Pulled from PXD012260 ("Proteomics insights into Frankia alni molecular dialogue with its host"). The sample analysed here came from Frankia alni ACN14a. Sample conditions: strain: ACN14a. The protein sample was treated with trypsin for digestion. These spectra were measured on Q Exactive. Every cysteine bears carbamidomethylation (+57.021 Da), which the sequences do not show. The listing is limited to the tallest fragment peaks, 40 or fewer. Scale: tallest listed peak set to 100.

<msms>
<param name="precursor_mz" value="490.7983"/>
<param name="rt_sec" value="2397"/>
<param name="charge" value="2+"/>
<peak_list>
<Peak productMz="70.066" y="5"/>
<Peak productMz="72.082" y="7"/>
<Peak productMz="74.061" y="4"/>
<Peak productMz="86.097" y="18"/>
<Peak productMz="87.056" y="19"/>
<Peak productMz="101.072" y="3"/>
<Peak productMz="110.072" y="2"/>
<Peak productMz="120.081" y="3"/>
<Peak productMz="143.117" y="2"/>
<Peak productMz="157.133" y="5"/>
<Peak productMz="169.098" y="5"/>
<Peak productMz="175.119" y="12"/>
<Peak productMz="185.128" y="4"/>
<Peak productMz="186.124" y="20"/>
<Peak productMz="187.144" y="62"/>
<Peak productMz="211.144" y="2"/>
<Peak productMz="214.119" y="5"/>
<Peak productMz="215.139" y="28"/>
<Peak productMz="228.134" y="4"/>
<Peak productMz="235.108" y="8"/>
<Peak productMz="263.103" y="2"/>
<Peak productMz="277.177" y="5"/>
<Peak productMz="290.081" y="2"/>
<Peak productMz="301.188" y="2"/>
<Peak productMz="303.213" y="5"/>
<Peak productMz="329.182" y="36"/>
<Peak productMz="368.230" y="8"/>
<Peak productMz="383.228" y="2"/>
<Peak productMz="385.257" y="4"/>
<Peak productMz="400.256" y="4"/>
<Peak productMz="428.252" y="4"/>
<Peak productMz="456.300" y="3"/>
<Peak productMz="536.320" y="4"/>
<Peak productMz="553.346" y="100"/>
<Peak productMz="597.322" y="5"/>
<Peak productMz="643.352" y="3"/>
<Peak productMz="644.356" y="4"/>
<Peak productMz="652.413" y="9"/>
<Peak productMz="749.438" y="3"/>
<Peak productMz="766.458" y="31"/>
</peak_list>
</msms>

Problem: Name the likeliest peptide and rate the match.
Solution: TLNVPAPLR
Confidence in the match: 0.99

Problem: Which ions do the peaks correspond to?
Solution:
m/z 553.346: y5
m/z 187.144: a2
m/z 329.182: b3
m/z 766.458: y7
m/z 215.139: b2
m/z 186.124: int(NV-CO)
m/z 87.056: immonium N
m/z 86.097: immonium L/I
m/z 175.119: y1
m/z 652.413: y6
m/z 368.230: y3-NH3
m/z 72.082: immonium V
m/z 214.119: int(NV)
m/z 169.098: int(PA)
m/z 70.066: immonium P
m/z 277.177: y5(2+)
m/z 228.134: int(LN)
m/z 428.252: b4
m/z 536.320: y5-NH3
m/z 385.257: y3
m/z 74.061: a1
m/z 400.256: a4
m/z 749.438: y7-NH3
m/z 211.144: int(PL)
m/z 301.188: a3

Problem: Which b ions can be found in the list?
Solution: b2, b3 and b4.